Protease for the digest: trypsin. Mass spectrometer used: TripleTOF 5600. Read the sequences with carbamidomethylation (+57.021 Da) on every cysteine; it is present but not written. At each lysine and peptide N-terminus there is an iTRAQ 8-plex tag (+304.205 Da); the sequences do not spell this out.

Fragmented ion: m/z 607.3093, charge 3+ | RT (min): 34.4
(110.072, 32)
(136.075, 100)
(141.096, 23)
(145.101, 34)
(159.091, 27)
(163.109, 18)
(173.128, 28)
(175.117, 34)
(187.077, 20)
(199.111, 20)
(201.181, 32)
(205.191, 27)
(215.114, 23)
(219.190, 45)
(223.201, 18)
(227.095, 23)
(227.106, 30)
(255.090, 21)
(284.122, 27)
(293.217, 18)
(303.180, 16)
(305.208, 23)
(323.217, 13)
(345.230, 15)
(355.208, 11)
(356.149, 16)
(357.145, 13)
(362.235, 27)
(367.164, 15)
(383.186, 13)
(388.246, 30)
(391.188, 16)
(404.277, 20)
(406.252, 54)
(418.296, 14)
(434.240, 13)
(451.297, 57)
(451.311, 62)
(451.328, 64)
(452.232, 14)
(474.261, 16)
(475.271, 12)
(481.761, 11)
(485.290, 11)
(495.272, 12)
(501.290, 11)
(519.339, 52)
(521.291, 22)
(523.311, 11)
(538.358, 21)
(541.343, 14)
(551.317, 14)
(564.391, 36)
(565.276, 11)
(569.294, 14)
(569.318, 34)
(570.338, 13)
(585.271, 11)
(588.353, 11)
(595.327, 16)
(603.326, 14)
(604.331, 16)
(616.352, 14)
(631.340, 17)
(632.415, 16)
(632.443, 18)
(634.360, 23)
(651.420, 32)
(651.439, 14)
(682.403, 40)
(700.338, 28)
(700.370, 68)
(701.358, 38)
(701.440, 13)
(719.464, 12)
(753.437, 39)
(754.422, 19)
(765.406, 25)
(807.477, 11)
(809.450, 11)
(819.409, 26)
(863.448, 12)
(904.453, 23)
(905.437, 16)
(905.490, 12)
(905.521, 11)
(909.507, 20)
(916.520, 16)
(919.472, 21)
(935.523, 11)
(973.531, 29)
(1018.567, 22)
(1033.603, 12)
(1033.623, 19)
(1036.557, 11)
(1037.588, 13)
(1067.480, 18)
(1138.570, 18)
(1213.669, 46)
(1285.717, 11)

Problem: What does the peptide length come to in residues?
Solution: It has 13 residues.

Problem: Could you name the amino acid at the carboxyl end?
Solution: R, arginine.

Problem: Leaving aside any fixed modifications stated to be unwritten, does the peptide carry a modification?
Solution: No, none.

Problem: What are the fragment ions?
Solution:
- immonium Y, 136.075
- y6, 700.370
- b3, 682.403
- b4, 753.437
- b2, 569.318
- y1, 175.117
- b6, 973.531
- y8, 904.453
- y2-NH3, 215.114
- y10, 1138.570
- b5, 916.520
- y4, 474.261
- y3, 345.230
- b2-H2O, 551.317

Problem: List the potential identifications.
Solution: TYIAYGFPEELGR
Probability correct: 0.99

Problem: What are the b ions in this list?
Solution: b2, b3, b4, b5 and b6.

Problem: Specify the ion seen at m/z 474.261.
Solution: The identity of the m/z 474.261 peak is y4: the last 4 residues (ELGR), charge 1+.

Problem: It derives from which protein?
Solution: Lysine-specific demethylase (Ahy_B09g099680, A0A444XUG9), residues 735 to 747; the same sequence is also encoded elsewhere (other genes: 2).

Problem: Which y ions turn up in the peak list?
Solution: y1, y3, y4, y6, y8 and y10.